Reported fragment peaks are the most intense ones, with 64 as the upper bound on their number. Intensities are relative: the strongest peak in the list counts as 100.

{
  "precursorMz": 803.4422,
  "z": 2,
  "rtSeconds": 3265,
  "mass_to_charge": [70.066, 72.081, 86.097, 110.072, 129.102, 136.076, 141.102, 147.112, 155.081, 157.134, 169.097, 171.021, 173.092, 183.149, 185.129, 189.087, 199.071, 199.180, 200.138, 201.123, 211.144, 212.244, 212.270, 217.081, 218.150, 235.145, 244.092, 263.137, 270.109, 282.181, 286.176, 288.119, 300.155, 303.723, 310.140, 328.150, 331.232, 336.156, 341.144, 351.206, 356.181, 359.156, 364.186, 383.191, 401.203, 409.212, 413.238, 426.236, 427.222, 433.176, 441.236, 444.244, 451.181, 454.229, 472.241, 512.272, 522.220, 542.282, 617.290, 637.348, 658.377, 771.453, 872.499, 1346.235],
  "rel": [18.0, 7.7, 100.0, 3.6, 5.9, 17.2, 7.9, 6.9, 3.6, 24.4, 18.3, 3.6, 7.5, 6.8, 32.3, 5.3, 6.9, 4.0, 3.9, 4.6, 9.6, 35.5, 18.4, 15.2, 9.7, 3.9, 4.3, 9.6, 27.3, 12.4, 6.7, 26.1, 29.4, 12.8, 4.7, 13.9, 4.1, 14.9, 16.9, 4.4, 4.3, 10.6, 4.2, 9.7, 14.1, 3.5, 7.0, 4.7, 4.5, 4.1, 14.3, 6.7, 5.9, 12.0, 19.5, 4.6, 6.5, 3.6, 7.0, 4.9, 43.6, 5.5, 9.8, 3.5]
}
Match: LADTAYVTLPTEIAK [near certain, 99%]
Formula: C73H120N16O24
Explained intensity: 76%
Backbone bonds with an ion: 10 of 14
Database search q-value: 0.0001
Source protein: ADP-dependent (S)-NAD(P)H-hydrate dehydratase (nnrD, A0ABN9YLL7)
Residues: 247-261
Annotation: imm(P) at 70.07; imm(V) at 72.08; imm(L/I) at 86.10; y1-H2O at 129.10; imm(Y) at 136.08; y1 at 147.11; internal-TA-H2O at 155.08; a2 at 157.13; internal-TA at 173.09; internal-LP-CO at 183.15; b2 at 185.13; internal-DT-CO at 189.09; internal-DT-H2O at 199.07; y2-H2O at 200.14; y2-NH3 at 201.12; internal-LP at 211.14; internal-DT at 217.08; y2 at 218.15; internal-YV-CO at 235.15; internal-YV at 263.14; internal-ADT-H2O at 270.11; internal-ADT at 288.12; b3 at 300.16; internal-PTE-H2O at 310.14; internal-PTE at 328.15; y3 at 331.23; internal-TAY at 336.16; internal-ADTA at 359.16; internal-YVT at 364.19; b4-H2O at 383.19; b4 at 401.20; internal-TLPT at 413.24; internal-LPTE at 441.24; a5 at 444.24; internal-DTAY at 451.18; b5-H2O at 454.23; b5 at 472.24; internal-PTEIA at 512.27; b6-H2O at 617.29; y6 at 658.38; y7 at 771.45; y8 at 872.50

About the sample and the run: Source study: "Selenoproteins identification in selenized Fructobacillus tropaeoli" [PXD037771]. Species sampled: Fructobacillus tropaeoli. The peptides result from digestion with trypsin. The mass spectrometer used was Q Exactive HF, with HCD as the fragmentation method.